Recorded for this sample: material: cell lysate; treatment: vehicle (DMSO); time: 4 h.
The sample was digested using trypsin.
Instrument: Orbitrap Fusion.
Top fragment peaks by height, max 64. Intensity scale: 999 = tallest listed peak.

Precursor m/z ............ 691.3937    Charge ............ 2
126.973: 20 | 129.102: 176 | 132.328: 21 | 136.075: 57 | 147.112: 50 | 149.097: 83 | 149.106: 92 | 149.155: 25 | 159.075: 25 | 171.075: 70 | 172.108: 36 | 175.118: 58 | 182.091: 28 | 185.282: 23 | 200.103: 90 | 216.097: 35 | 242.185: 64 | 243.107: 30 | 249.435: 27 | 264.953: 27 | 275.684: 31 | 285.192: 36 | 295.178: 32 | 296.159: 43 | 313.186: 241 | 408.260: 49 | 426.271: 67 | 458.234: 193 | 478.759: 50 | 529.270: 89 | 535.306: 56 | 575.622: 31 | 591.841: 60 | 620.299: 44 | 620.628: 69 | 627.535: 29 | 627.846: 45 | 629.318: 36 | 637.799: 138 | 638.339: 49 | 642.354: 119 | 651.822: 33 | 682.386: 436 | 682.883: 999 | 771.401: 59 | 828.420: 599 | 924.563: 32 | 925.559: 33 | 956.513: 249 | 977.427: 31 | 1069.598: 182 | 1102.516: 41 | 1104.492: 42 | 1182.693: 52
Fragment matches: y1 +R 175.118 | y4 +PGE 458.234 | y5 +A 529.270 | y6 +L 642.354 | y7 +E 771.401 | y8 +G 828.420 | y9 +K 956.513 | y9++ 478.759 | y10 +L 1069.598 | y10++ 535.306 | y11 +I 1182.693 | y11++ 591.841 | b2 +QA 200.103 | b3 +I 313.186 | b4 +L 426.271 | b9 924.563 | b2-H2O 182.091 | b3-H2O 295.178 | b3-NH3 296.159 | b4-H2O 408.260 | a2 172.108 | a3 285.192 | parent-H2O++ 682.386 | parent-NH3++ 682.883 | internal-LK 242.185 | b9 M+1 925.559
Top hit: QAILKGELAPGER
Chance of being right: 0.99
Modifications: none
Chemical formula: C60H104N18O19
Calculated mass: 1380.7725 Da
Precursor mass error: +0.2 ppm
Matched intensity: 74%
Order taken from the database: Q1-A2, P10-E12